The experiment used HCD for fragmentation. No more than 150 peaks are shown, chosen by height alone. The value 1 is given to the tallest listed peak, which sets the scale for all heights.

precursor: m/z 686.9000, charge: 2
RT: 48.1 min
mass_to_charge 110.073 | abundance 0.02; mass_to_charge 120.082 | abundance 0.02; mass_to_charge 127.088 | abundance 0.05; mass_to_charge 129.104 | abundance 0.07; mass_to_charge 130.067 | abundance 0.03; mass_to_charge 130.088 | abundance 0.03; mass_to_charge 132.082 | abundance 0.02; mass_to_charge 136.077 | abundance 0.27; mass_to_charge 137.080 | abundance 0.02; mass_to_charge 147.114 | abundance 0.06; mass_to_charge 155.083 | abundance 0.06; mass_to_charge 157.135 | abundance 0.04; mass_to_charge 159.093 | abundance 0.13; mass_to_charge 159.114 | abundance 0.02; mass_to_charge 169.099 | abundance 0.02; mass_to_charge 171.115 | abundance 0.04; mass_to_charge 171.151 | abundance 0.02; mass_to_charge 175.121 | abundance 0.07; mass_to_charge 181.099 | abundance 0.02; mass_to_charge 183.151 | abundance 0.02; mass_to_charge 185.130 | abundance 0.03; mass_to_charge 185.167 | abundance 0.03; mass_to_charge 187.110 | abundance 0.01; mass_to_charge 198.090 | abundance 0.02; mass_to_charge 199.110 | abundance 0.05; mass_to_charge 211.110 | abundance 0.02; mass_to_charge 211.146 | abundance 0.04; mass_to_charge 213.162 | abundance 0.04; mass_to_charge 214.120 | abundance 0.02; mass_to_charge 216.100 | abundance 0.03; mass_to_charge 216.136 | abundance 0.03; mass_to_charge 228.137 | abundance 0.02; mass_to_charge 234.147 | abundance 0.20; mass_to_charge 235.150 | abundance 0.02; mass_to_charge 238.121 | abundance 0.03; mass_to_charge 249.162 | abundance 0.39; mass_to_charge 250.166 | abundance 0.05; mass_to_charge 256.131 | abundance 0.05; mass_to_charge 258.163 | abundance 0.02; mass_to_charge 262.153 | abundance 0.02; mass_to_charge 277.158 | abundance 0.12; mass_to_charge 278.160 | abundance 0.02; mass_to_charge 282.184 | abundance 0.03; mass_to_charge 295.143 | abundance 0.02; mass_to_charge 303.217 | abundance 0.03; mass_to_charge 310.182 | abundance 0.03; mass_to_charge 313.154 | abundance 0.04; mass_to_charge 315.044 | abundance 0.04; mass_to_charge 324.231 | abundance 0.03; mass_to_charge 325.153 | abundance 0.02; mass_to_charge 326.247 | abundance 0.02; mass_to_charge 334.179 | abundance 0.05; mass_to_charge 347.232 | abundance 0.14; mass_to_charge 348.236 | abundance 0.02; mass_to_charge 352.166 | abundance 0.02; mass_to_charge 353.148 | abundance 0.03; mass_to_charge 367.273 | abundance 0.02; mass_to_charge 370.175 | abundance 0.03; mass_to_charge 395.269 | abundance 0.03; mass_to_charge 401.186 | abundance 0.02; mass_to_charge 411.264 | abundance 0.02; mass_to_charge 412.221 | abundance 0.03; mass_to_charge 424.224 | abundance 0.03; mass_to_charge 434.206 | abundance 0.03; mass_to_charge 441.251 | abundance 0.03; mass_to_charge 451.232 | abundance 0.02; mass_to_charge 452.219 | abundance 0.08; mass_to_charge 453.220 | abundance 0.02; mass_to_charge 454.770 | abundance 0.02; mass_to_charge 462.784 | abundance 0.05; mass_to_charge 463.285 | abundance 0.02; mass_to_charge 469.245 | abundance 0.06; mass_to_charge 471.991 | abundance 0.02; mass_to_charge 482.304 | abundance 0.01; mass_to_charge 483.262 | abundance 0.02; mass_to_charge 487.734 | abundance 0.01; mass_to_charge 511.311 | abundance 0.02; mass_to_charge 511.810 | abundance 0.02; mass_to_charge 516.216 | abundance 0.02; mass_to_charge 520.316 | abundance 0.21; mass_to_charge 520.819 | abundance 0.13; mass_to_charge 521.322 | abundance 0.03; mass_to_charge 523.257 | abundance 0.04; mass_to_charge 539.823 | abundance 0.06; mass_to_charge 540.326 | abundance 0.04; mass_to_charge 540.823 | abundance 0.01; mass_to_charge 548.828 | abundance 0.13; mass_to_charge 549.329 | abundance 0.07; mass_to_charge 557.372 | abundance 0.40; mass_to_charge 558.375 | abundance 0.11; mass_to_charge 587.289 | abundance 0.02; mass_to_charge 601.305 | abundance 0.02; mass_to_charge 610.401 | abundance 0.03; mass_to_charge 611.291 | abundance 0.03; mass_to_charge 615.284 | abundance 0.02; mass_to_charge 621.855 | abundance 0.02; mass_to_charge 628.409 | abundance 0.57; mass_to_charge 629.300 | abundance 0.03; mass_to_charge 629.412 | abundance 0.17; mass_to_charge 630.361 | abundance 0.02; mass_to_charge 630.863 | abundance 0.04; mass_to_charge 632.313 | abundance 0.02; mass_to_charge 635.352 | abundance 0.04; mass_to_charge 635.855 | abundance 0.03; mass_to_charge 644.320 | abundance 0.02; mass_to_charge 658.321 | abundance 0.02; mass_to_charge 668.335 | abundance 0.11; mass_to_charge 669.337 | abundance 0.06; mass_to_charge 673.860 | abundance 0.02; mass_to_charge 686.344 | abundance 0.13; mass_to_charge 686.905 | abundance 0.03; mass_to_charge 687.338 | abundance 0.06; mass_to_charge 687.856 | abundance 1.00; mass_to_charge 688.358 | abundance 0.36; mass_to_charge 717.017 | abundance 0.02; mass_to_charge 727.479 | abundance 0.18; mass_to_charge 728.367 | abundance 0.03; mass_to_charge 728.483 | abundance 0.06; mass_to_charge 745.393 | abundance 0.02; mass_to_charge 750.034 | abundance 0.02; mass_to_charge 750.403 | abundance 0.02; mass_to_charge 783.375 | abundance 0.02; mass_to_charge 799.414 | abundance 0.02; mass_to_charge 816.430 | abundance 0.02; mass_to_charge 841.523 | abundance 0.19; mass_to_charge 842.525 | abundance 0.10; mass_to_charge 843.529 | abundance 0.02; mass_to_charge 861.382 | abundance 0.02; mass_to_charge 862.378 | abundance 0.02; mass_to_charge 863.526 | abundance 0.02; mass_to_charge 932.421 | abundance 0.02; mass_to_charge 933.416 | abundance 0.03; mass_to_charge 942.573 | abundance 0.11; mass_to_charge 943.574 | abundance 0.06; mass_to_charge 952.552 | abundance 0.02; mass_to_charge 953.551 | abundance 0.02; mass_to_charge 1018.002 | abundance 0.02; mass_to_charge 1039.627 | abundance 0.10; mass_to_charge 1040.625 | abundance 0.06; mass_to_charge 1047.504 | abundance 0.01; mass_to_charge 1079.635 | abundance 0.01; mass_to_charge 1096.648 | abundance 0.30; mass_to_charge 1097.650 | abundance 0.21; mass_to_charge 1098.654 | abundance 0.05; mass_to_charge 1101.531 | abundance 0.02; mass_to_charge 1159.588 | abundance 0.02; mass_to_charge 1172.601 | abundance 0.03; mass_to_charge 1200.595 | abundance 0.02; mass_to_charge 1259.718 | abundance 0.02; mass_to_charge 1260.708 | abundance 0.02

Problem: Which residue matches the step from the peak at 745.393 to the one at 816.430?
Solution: Between the peaks lies a gap of 71.037, matching alanine (A), for which the residue mass is 71.037.

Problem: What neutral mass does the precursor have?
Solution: Taking the proton mass 1.00728 off the m/z and then multiplying by 2 gives 1371.785 Da.

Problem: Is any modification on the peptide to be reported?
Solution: No, none.

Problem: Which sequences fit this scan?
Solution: LYGPTNVAPIISK
Match confidence: firm
Could also be: n/a

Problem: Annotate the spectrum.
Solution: 127.088 (int. GP-CO); 129.104 (y1-H2O); 130.088 (y1-NH3); 136.077 (immonium Y); 137.080 (immonium Y 13C); 147.114 (y1); 155.083 (int. GP); 169.099 (int. AP); 171.115 (int. VA); 181.099 (int. PT-H2O); 183.151 (int. PI-CO); 198.090 (int. TN-H2O); 199.110 (int. PT); 211.146 (int. PI); 214.120 (int. NV); 216.100 (int. TN); 216.136 (y2-H2O); 234.147 (y2); 235.150 (y2 13C); 238.121 (int. GPT-H2O); 249.162 (a2); 250.166 (a2 13C); 256.131 (int. GPT); 277.158 (b2); 278.160 (b2 13C); 282.184 (int. API); 295.143 (int. PTN-H2O); 313.154 (int. PTN); 324.231 (int. PII); 334.179 (b3); 347.232 (y3); 348.236 (y3 13C); 370.175 (int. GPTN); 395.269 (int. APII); 411.264 (int. PIIS); 412.221 (int. PTNV); 462.784 (y9-H2O++); 463.285 (y9-H2O++ 13C); 483.262 (int. PTNVA); 511.311 (y10-H2O++); 511.810 (y10-H2O++ 13C); 520.316 (y10++); 520.819 (y10++ 13C); 521.322 (y10++ 13C2); 539.823 (y11-H2O++); 540.326 (y11-H2O++ 13C); 540.823 (y11-H2O++ 13C2); 548.828 (y11++); 549.329 (y11++ 13C); 557.372 (y5); 558.375 (y5 13C); 610.401 (y6-H2O); 628.409 (y6); 629.300 (b6-NH3); 629.412 (y6 13C); 630.361 (y12++); 686.905 (precursor++); 727.479 (y7); 728.367 (b7-NH3); 728.483 (y7 13C); 745.393 (b7); 799.414 (b8-NH3); 816.430 (b8); 841.523 (y8); 842.525 (y8 13C); 843.529 (y8 13C2); 942.573 (y9); 943.574 (y9 13C); 1039.627 (y10); 1040.625 (y10 13C); 1096.648 (y11); 1097.650 (y11 13C); 1098.654 (y11 13C2); 1259.718 (y12)